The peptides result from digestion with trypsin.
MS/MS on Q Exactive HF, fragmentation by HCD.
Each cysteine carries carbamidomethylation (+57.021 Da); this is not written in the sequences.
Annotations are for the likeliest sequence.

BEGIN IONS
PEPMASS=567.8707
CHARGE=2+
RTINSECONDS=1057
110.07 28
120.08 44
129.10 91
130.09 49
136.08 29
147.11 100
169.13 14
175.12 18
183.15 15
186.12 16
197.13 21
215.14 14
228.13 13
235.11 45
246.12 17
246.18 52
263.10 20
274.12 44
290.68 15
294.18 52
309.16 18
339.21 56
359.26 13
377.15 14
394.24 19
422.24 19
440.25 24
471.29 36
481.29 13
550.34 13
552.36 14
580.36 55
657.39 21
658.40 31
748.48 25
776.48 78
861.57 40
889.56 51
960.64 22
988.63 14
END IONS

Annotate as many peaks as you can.
129.10 -> y1-H2O, 130.09 -> y1-NH3, 147.11 -> y1, 246.18 -> y2, 290.68 -> b5++, 339.21 -> b6++, 359.26 -> y3, 481.29 -> b4, 552.36 -> a5, 580.36 -> b5, 748.48 -> a7, 776.48 -> b7, 861.57 -> a8, 889.56 -> b8, 960.64 -> a9, 988.63 -> b9

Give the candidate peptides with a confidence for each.
1. RIPNVPVIVK (prob. 0.99)